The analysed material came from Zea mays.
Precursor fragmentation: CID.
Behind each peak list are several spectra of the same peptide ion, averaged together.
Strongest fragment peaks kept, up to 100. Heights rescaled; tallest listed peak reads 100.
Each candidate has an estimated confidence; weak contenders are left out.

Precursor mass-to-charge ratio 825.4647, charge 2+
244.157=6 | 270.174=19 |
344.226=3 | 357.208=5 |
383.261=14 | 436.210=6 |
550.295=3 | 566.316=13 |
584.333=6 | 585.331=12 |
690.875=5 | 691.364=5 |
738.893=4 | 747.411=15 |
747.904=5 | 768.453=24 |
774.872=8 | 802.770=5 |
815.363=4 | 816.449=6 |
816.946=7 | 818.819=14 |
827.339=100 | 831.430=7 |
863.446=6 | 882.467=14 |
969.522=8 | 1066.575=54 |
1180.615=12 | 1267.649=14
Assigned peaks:
b3 270.174
b4 383.261
b6-H2O 566.316
b6 584.333
y14^2 690.875
y15-NH3^2 738.893
y15^2 747.411
y15^2 13C 747.904
y8 768.453
p-H2O^2 816.449
p-NH3^2 816.946
b9 882.467
y10 969.522
y11 1066.575
y12 1180.615
y13 1267.649
Suggested sequence: GVLISNPSNPTGGIVPK, probability 99%
Calculated monoisotopic mass: 1648.9148 Da | Share of listed intensity explained: 55% | Residues the ladder does not order: G1-V2, S8-N9, P10-K17